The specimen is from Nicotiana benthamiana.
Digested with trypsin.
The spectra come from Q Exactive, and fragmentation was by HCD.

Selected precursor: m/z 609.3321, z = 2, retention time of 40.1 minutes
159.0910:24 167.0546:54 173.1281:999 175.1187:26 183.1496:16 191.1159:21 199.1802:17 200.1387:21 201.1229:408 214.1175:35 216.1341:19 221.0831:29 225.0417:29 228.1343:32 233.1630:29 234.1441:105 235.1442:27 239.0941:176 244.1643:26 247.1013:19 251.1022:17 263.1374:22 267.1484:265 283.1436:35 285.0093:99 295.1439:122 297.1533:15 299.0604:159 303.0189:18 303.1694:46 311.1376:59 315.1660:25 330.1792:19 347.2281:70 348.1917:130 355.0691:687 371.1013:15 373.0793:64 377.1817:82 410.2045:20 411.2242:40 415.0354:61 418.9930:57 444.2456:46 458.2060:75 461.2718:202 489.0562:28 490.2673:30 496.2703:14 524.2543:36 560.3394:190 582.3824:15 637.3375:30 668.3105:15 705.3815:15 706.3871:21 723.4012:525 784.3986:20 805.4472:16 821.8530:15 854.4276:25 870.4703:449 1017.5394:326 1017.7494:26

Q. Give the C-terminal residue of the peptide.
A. Lysine, i.e. K.

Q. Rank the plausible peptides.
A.
#1 SLFFYVNLSK (confidence 99%)

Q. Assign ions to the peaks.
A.
mz,ion
173.1281,a2
200.1387,int NL-CO
201.1229,b2
214.1175,int VN
216.1341,y2-H2O
228.1343,int NL
234.1441,y2
235.1442,int YV-CO
263.1374,int YV
267.1484,int FF-CO
283.1436,int FY-CO
295.1439,int FF
297.1533,int NLS-H2O
311.1376,int FY
315.1660,int NLS
330.1792,b3-H2O
347.2281,y3
348.1917,b3
377.1817,int YVN
410.2045,int FYV
444.2456,y4-NH3
458.2060,int FFY
461.2718,y4
490.2673,int YVNL
560.3394,y5
723.4012,y6
870.4703,y7
1017.5394,y8